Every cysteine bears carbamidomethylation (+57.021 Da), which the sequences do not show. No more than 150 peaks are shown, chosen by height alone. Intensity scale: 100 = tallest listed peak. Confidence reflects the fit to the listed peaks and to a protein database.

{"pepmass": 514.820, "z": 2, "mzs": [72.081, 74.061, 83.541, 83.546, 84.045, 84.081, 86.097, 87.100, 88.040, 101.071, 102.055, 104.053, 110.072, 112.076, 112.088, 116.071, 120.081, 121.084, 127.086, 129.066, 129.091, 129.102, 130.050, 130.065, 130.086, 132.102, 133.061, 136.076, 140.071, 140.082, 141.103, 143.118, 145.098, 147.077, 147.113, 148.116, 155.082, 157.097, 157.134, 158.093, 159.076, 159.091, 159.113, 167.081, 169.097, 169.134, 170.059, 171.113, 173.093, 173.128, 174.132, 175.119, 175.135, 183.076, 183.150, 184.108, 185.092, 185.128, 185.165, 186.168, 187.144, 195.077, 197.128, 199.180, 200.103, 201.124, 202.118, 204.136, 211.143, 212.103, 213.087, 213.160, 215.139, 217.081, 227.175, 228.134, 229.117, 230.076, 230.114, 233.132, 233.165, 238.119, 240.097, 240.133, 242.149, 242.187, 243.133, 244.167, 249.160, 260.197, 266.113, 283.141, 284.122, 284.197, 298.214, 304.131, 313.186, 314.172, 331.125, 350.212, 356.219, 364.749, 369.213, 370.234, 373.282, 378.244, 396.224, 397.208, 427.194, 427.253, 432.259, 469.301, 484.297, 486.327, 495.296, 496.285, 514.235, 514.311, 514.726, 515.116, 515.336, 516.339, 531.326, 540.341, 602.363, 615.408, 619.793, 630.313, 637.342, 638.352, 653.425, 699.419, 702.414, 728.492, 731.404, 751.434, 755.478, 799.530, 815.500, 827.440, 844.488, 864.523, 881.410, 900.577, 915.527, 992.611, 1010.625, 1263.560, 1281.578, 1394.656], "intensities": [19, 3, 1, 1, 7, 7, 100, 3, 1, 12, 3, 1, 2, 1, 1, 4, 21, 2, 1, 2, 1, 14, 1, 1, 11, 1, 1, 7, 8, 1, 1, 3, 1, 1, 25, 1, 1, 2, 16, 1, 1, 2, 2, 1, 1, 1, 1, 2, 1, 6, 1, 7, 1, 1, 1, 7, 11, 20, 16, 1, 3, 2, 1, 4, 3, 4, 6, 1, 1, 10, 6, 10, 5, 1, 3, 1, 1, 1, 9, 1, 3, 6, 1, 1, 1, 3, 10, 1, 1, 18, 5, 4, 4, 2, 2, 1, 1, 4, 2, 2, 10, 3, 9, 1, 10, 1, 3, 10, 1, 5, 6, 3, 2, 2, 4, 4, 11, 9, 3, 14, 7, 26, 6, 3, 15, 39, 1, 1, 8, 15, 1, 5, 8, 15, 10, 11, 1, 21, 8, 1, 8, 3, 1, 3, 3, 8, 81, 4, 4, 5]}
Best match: QTALVE(me)LLK
Estimated confidence: 90%
Runners-up: n/a
Molecular formula: C47H85N11O14
Theoretical neutral mass: 1027.6277 Da
Matched intensity: 54%
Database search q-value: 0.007
Stretches of unproven order: V5-E6
Assignments: imm(L/I) at 86.097 | y(5) at 615.408 | y(1) at 147.113 | y(7) at 799.530 | AL internal at 185.128 | imm(V) at 72.081 | y(2) at 260.197 | AL-CO internal at 157.134 | LV-CO internal at 185.165 | y(6) at 728.492 | b(6)-H2O at 638.352 | y(1)-H2O at 129.102 | a(1) at 101.071 | b(7)-H2O at 751.434 | y(1)-NH3 at 130.086 | LVE(me) internal at 356.219 | VE(me) internal at 243.133 | LV internal at 213.160 | b(2)-H2O at 212.103 | b(4)-NH3 at 397.208 | y(3) at 373.282 | b(2) at 230.114 | imm(Q-NH3) at 84.045 | imm(K-NH3) at 84.081 | b(2)-NH3 at 213.087 | a(2) at 202.118 | VE(me)-CO internal at 215.139 | ALVE(me) internal at 427.253 | b(5)-H2O at 495.296 | LL-CO internal at 199.180 | b(3)-H2O at 283.141 | b(3)-NH3 at 284.122 | b(4)-H2O at 396.224 | imm(T) at 74.061 | LVE(me)L internal at 469.301 | y(6)²⁺ at 364.749 | LL internal at 227.175 | y(8) at 900.577 | y(2)-H2O at 242.187 | imm(L/I) isotope at 87.100 | b(8)-H2O at 864.523 | ALV internal at 284.197 | E(me)LL internal at 370.234 | TA internal at 173.093 | TA-CO internal at 145.098 | y(1) isotope at 148.116 | LV-CO internal isotope at 186.168 | TA-H2O internal at 155.082

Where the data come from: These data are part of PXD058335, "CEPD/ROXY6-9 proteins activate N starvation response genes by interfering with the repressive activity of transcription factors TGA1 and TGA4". Origin (species): Arabidopsis thaliana. Proximity labeling (TurboID) was used to identify proteins near the glutaredoxin-like protein ROXY9/CEPD in Arabidopsis roots, to understand how CEPDs activate nitrogen starvation response genes through TGA1/TGA4 transcription factors. Roots from UBQ10:HA2-TurboID-ROXY9 lines (cepd quadruple mutant background) and a UBQ10:HA2-TurboID control line, grown under full-nutrition or full-to-low nitrogen transfer regimes, were biotin-labeled in 4 independent experiments. Digested with trypsin. MS instrument: Q Exactive HF. Note that fragments of known charge are reported as if singly charged.